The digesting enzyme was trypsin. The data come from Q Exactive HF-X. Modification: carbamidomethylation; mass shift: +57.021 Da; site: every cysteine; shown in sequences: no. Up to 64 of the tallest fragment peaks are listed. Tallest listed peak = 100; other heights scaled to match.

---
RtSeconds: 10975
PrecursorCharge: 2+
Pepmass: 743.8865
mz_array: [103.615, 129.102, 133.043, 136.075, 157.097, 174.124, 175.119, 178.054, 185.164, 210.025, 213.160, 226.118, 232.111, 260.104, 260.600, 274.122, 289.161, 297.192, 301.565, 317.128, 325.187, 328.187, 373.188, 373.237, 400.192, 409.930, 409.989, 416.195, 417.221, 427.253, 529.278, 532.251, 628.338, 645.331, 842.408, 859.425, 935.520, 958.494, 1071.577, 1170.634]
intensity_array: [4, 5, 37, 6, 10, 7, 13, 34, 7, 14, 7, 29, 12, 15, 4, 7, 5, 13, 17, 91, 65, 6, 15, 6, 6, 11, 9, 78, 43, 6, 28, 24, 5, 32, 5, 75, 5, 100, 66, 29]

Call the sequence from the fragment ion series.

Precursor record: m/z 743.8865 | charge 2+ | neutral mass 1485.758 Da.

y-ion series, C-terminus onward, starting at 19.018 (water plus a proton):
y1 175.119: +156.101 = R
y2 289.161: +114.042 = N
y3 417.221: +128.060 = Q
y4 532.251: +115.030 = D
y5 645.331: +113.080 = L/I
y7 859.425: +214.094 = maybe D + V; order not shown
y8 958.494: +99.069 = V
y9 1071.577: +113.083 = L/I
Taking the last y ion from MH+ leaves 415.19 = a gap that this step does not resolve

With a proton (1.007) as the starting point, the b ladder from the N-terminus reads:
b 157.097: +156.090 = maybe R, or G + V; order not shown
b 317.128: +160.031 = C(+57.02)
b 416.195: +99.067 = V
b 529.278: +113.083 = L/I

Sequence with mass gaps: <gap 156.090>CVLV<gap 214.094>LDQNR. L stands for leucine or isoleucine, which have the same mass.

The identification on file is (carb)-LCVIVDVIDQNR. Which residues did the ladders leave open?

(carb)-L accounts for the 156.090 gap (calc. 156.090).
DV accounts for the 214.094 gap (calc. 214.095).
The peptide's calculated mass is 1485.761 Da.

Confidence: 0.90
What each peak is:
a1	129.102
Imm-C(cam)	133.043
b1	157.097
y1	175.119
VI-CO internal	185.164
VI internal	213.160
CV-CO internal	232.111
CV internal	260.104
y2	289.161
b2	317.128
IVD internal	328.187
CVI internal	373.188
y3-NH3	400.192
b3	416.195
y3	417.221
VIVD internal	427.253
b4	529.278
y4	532.251
y5	645.331
y7	859.425
y8	958.494
y9	1071.577